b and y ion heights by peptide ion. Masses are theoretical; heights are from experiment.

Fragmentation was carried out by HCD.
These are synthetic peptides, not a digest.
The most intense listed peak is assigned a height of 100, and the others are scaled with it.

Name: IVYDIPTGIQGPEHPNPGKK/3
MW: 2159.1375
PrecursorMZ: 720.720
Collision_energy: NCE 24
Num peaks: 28
147.113 1 y1+
213.160 30 b2+
275.208 1 y2+
376.223 3 b3+
429.282 2 y4+
491.250 19 b4+
530.780 1 y10++
594.810 1 y11++
604.334 8 b5+
640.378 3 y6+
651.352 1 y12++
679.862 2 y13++
701.387 1 b6+
730.386 2 y14++
760.891 1 b14++
777.437 1 y7+
778.913 100 y15++
835.455 11 y16++
892.968 14 y17++
943.476 2 b18++
972.540 1 b9+
974.500 55 y18++
1003.532 1 y9+
1007.523 1 b19++
1024.034 4 y19++
1060.553 1 y10+
1188.612 1 y11+
1556.818 1 y15+

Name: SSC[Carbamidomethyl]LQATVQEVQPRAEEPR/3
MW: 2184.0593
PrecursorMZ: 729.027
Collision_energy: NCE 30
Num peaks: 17
175.071 4 b2+
175.119 6 y1+
272.172 30 y2+
335.102 19 b3+
379.201 4 y6++
401.214 5 y3+
448.186 10 b4+
541.291 7 y9++
605.812 9 y10++
669.842 22 y11++
719.376 23 y12++
769.900 63 y13++
805.418 100 y14++
869.448 79 y15++
925.990 32 y16++
1006.005 5 y17++
1338.676 5 y11+

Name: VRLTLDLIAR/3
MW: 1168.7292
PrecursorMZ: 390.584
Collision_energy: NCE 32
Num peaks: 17
175.119 50 y1+
180.124 3 y3++
235.658 4 b4++
236.666 2 y4++
246.156 82 y2+
256.177 13 b2+
349.713 1 b6++
359.240 95 y3+
369.261 6 b3+
470.309 51 b4+
472.324 47 y4+
535.838 2 y9++
583.393 14 b5+
587.351 40 y5+
698.420 100 b6+
700.435 6 y6+
811.504 10 b7+

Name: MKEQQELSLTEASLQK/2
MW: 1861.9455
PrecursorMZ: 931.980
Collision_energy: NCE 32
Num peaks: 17
147.113 100 y1+
260.143 43 b2+
275.171 33 y2+
388.255 18 y3+
389.185 48 b3+
475.287 53 y4+
546.325 41 y5+
675.367 14 y6+
774.345 14 b6+
776.415 48 y7+
887.429 16 b7+
889.499 21 y8+
976.531 62 y9+
1089.615 66 y10+
1218.658 23 y11+
1346.716 36 y12+
1603.817 17 y14+

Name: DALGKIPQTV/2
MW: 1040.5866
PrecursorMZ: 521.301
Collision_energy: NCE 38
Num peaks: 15
118.086 30 y1+
187.071 62 b2+
219.134 49 y2+
300.155 16 b3+
347.193 5 y3+
357.177 13 b4+
444.245 100 y4+
485.272 12 b5+
557.329 7 y5+
598.356 44 b6+
685.424 4 y6+
695.409 5 b7+
742.446 18 y7+
823.467 7 b8+
855.530 3 y8+